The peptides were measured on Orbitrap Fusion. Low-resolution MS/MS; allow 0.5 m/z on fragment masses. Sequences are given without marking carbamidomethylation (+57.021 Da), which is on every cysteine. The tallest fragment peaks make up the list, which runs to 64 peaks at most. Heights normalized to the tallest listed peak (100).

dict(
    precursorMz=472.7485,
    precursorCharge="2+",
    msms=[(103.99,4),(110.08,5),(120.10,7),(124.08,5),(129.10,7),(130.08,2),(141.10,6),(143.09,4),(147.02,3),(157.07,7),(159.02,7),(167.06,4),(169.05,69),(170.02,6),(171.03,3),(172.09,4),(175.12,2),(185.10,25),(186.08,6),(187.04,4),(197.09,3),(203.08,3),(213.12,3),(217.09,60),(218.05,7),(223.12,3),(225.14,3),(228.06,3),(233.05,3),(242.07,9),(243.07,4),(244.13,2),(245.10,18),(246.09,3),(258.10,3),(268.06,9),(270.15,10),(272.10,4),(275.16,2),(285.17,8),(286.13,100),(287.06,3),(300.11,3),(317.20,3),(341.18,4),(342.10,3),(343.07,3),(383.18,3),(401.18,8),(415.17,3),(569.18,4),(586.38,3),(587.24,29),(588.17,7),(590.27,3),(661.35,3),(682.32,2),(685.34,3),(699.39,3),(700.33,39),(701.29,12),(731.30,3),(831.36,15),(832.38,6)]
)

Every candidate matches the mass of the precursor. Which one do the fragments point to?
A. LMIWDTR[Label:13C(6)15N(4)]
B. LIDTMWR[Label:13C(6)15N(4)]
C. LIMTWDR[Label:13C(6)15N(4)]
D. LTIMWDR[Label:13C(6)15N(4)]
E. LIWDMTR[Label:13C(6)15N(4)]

Select A (LMIWDTR[Label:13C(6)15N(4)]).

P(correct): 0.99
Peaks accounted for:
185.10 → y1 +R[Label:13C(6)15N(4)]
286.13 → y2 +T
401.18 → y3 +D
587.24 → y4 +W
700.33 → y5 +I
831.36 → y6 +M
245.10 → b2 +LM
167.06 → y1-H2O
268.06 → y2-H2O
383.18 → y3-H2O
569.18 → y4-H2O
285.17 → y4-H2O(2+)
682.32 → y5-H2O
217.09 → a2
103.99 → immonium M
159.02 → immonium W
588.17 → y4 13C
701.29 → y5 13C
832.38 → y6 13C